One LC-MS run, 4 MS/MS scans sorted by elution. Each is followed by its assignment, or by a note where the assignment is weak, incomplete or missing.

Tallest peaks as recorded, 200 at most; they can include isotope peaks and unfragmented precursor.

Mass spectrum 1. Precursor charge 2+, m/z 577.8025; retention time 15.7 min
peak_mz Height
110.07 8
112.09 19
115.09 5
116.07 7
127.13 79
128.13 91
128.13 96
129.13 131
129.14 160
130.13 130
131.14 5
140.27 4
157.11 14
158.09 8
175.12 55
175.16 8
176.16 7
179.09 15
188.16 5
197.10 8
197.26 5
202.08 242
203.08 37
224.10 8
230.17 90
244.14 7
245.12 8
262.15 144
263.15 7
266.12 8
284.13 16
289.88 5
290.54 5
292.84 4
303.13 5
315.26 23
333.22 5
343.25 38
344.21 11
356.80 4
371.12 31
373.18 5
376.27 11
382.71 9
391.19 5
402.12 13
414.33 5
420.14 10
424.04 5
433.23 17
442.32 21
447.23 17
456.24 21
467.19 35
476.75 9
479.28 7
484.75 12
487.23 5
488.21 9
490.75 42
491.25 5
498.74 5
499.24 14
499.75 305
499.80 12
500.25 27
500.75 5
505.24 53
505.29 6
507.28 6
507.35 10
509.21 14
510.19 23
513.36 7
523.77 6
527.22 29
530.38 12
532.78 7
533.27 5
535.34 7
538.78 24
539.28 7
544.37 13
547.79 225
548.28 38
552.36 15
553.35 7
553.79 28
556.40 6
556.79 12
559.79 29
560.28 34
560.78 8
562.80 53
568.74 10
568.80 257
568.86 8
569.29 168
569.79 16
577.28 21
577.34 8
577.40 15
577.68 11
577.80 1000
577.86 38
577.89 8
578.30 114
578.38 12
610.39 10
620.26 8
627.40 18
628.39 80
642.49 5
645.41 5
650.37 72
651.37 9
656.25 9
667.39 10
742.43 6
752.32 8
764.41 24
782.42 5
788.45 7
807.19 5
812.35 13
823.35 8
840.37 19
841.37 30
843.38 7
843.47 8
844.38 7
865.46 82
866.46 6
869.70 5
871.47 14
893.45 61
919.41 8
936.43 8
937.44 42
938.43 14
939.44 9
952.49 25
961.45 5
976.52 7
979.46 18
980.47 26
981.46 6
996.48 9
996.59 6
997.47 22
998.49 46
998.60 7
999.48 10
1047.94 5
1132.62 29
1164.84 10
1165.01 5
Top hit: [TMT6plex]-LVADNESR and a sodium ion in place of a proton (+21.982 Da), position not fixed by the fragments, good, 90%
Precursor neutral mass: 1153.590 Da
Matched peaks:
112.09	imm R-NH3
127.13	reporter
128.13	reporter
128.13	reporter
129.13	reporter
129.14	reporter
130.13	reporter
131.14	reporter
157.11	y1-H2O
158.09	y1-NH3
175.12	y1
230.17	whole tag
244.14	y2-H2O
245.12	y2-NH3
262.15	y2
263.15	y2 isotope
315.26	a1
343.25	b1
373.18	y3-H2O
391.19	y3
414.33	a2
442.32	b2
487.23	y4-H2O
488.21	y4-NH3
505.24	y4
513.36	b3
568.80	precursor-H2O++
569.29	precursor-NH3++
569.79	precursor-NH3++ isotope
577.80	precursor++
578.30	precursor++ isotope
650.37	b4
651.37	b4 isotope
764.41	b5
812.35	y7
865.46	a6
866.46	a6 isotope
893.45	b6

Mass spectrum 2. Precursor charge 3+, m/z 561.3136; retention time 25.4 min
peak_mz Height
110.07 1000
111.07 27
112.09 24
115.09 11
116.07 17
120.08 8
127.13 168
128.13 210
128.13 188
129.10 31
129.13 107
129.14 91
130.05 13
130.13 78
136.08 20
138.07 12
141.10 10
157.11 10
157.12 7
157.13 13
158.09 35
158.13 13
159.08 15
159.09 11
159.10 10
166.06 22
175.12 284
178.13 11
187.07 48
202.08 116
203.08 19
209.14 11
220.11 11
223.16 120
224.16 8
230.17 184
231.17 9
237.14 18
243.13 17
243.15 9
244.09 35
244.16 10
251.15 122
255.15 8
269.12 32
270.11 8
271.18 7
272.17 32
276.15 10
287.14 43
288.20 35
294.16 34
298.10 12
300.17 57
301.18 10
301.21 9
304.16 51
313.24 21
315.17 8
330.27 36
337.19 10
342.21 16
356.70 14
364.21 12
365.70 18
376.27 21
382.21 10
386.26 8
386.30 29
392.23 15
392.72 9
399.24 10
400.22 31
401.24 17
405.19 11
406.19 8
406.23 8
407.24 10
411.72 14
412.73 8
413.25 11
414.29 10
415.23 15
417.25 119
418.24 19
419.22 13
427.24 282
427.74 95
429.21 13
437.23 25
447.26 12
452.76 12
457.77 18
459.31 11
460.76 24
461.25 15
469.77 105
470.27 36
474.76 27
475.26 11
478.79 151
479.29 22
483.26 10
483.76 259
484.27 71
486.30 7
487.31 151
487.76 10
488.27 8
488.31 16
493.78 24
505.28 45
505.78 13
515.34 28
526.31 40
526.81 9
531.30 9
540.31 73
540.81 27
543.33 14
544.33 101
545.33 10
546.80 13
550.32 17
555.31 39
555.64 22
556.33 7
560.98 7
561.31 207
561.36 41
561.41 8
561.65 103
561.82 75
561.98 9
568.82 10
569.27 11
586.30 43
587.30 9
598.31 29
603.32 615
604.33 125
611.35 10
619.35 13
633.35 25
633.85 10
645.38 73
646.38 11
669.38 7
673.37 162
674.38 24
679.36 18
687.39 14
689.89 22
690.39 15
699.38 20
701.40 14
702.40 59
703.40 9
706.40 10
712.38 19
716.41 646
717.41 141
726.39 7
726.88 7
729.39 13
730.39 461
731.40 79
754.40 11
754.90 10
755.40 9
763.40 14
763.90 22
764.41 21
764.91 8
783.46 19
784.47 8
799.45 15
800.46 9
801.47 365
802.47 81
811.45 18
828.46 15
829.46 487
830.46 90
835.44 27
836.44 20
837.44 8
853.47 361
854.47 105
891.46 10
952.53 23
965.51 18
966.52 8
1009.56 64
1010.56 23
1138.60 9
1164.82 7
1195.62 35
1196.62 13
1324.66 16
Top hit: K[TMT6plex]EGEGVHLWLER, good, 85% or [TMT6plex]-KEGEGVHLWLER, speculative, 10%
Same sequence; the site is what is uncertain.
Monoisotopic mass: 1680.9150 Da; Cleavages seen: 11 of 11; Precursor neutral mass: 1680.919 Da
Matched peaks, taking the likeliest candidate:
110.07	imm H
111.07	imm H isotope
112.09	imm R-NH3
127.13	reporter
128.13	reporter
128.13	reporter
129.13	reporter
129.14	reporter
130.13	reporter
157.11	y1-H2O
158.09	y1-NH3
159.08	internal EG-CO
159.09	imm W
175.12	y1
187.07	internal EG
209.14	internal VH-CO
223.16	internal HL-CO
224.16	internal HL-CO isotope
230.17	whole tag
231.17	whole tag isotope
237.14	internal VH
243.13	internal LE
244.09	internal GEG
244.16	b2++
251.15	internal HL
272.17	internal LW-CO
287.14	y2-NH3
294.16	internal GVH
300.17	internal LW
301.18	internal LW isotope
304.16	y2
330.27	a1
337.19	b4++
356.70	b5-H2O++
365.70	b5++
399.24	y3-H2O
400.22	y3-NH3
406.23	b6-H2O++
407.24	internal GVHL
413.25	internal LWL
415.23	b6++
417.25	y3
418.24	y6-H2O++
427.24	y6++
427.74	y6++ isotope
429.21	internal WLE
437.23	internal HLW
459.31	a2
474.76	b7-H2O++
475.26	b7-H2O++ isotope
483.76	b7++
484.27	b7++ isotope
487.31	b2
488.31	b2 isotope
505.28	y8++
505.78	y8++ isotope
531.30	b8-H2O++
540.31	b8++
540.81	b8++ isotope
544.33	b3
545.33	b3 isotope
550.32	internal HLWL
555.31	precursor-H2O+++
555.64	precursor-H2O+++ isotope
561.31	precursor+++
561.65	precursor+++ isotope
561.98	precursor+++ 2nd isotope
586.30	y4-NH3
587.30	y4-NH3 isotope
598.31	y10++
603.32	y4
604.33	y4 isotope
633.35	b9++
633.85	b9++ isotope
645.38	a4
646.38	a4 isotope
673.37	b4
674.38	b4 isotope
689.89	b10++
690.39	b10++ isotope
699.38	y5-NH3
702.40	a5
703.40	a5 isotope
712.38	b5-H2O
716.41	y5
717.41	y5 isotope
730.39	b5
731.40	b5 isotope
801.47	a6
802.47	a6 isotope
811.45	b6-H2O
829.46	b6
830.46	b6 isotope
853.47	y6
854.47	y6 isotope
952.53	y7
1009.56	y8
1010.56	y8 isotope
1138.60	y9
1195.62	y10
1196.62	y10 isotope
1324.66	y11

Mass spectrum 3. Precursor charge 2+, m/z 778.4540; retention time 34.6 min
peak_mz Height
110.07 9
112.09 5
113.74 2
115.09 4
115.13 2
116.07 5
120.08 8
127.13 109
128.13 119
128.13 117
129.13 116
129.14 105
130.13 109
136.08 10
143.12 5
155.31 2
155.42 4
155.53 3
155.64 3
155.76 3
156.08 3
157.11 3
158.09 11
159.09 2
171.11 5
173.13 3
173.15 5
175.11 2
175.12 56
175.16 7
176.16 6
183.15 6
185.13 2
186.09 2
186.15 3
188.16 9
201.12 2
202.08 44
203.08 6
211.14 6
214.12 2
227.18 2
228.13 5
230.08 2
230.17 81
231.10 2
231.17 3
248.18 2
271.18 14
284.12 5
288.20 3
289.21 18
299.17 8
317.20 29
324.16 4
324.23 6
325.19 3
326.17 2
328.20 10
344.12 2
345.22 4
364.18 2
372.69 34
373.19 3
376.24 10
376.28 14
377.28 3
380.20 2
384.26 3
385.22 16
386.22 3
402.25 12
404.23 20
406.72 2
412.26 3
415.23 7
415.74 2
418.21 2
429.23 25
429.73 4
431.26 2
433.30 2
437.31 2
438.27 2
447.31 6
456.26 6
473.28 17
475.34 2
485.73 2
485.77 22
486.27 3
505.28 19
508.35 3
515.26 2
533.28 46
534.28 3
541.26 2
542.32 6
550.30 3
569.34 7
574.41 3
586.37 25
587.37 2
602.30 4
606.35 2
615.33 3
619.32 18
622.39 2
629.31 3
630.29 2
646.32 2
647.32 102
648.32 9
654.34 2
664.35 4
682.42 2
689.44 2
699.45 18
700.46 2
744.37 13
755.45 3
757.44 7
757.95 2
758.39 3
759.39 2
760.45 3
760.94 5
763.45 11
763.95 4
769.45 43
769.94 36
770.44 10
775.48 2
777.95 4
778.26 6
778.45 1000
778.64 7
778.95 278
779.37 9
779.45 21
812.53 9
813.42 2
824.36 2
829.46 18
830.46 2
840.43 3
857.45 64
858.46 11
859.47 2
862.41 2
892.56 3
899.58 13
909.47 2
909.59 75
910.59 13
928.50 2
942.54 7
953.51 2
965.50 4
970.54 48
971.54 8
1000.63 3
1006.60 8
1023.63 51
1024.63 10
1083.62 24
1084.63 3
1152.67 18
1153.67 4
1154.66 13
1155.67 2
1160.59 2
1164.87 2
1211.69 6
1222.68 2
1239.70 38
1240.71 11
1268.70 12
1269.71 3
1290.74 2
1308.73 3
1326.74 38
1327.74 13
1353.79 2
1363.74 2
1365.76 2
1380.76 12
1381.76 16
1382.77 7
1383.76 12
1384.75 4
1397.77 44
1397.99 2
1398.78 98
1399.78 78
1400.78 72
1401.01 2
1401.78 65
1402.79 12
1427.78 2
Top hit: no reliable match
Precursor neutral mass: 1554.893 Da

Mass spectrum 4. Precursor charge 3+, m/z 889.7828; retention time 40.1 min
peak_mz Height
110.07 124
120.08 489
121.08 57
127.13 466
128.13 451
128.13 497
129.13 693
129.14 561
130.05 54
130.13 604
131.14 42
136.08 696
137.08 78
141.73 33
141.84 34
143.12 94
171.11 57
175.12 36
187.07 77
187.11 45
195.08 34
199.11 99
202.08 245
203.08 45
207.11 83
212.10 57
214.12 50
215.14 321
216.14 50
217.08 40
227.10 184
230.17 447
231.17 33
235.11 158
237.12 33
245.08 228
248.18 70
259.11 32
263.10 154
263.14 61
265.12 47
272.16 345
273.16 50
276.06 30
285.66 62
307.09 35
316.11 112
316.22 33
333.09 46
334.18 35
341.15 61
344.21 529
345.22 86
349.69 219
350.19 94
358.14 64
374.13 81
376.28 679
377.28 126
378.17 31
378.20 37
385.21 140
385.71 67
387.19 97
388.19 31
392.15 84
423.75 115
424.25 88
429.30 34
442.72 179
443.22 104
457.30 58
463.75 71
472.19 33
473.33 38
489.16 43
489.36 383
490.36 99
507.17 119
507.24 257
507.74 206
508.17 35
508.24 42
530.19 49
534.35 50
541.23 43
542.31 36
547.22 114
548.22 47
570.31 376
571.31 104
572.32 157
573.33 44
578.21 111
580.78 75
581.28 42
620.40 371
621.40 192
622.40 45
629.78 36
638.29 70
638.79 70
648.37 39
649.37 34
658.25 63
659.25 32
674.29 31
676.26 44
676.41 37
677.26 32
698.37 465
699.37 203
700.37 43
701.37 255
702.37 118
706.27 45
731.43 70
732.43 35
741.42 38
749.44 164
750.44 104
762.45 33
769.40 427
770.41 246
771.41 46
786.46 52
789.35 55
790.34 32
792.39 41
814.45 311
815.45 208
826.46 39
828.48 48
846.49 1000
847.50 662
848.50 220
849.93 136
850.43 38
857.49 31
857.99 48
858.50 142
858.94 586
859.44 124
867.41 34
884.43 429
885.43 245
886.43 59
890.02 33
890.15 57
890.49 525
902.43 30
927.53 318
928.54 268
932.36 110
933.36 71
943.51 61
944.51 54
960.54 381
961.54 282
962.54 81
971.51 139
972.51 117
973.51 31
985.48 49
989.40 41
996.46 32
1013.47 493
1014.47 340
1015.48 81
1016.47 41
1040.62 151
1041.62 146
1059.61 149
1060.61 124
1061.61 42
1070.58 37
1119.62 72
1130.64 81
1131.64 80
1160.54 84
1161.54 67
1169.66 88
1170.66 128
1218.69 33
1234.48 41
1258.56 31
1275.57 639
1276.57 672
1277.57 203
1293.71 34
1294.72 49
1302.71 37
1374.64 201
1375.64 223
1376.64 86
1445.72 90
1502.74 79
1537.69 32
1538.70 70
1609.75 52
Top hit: [TMT6plex]-NPEQADEFDVYQVN[Deamidated]PAMLK[TMT6plex], fair, 75% or [TMT6plex]-NPEQADEFDVYQ[Deamidated]VNPAMLK[TMT6plex], speculative, 20%
Same sequence; the site is what is uncertain.
Precursor neutral mass: 2666.327 Da
Matched peaks, taking the likeliest candidate:
120.08	imm F
121.08	imm F isotope
127.13	reporter
128.13	reporter
128.13	reporter
129.13	reporter
129.14	reporter
130.13	reporter
131.14	reporter
136.08	imm Y
137.08	imm Y isotope
230.17	whole tag
231.17	whole tag isotope
316.11	internal ADE
316.22	a1
344.21	b1
345.22	b1 isotope
374.13	internal DEF-H2O
376.28	y1
377.28	y1 isotope
378.17	internal DVY
392.15	internal DEF
489.36	y2
490.36	y2 isotope
507.17	internal DEFD
508.17	internal DEFD isotope
541.23	internal PEQAD
542.31	a3
570.31	b3
571.31	b3 isotope
620.40	y3
621.40	y3 isotope
622.40	y3 2nd isotope
698.37	b4
699.37	b4 isotope
700.37	b4 2nd isotope
769.40	b5
770.41	b5 isotope
771.41	b5 2nd isotope
884.43	b6
885.43	b6 isotope
886.43	b6 2nd isotope
985.48	a7
1013.47	b7
1014.47	b7 isotope
1015.48	b7 2nd isotope
1130.64	y8
1131.64	y8 isotope
1160.54	b8
1161.54	b8 isotope
1275.57	b9
1276.57	b9 isotope
1277.57	b9 2nd isotope
1293.71	y9
1294.72	y9 isotope
1374.64	b10
1375.64	b10 isotope
1376.64	b10 2nd isotope
1537.69	b11

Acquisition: Sampled organism(s): Chryseobacterium sp. P567. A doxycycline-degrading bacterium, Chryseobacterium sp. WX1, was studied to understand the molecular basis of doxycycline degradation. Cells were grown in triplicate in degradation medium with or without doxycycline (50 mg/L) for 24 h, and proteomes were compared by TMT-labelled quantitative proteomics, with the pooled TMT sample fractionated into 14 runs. Recorded for this sample: strain: WX1; material: cells; time: 24 h; medium: doxycycline degradation medium. The digest was prepared with trypsin. Instrument: Orbitrap Exploris 480, HCD.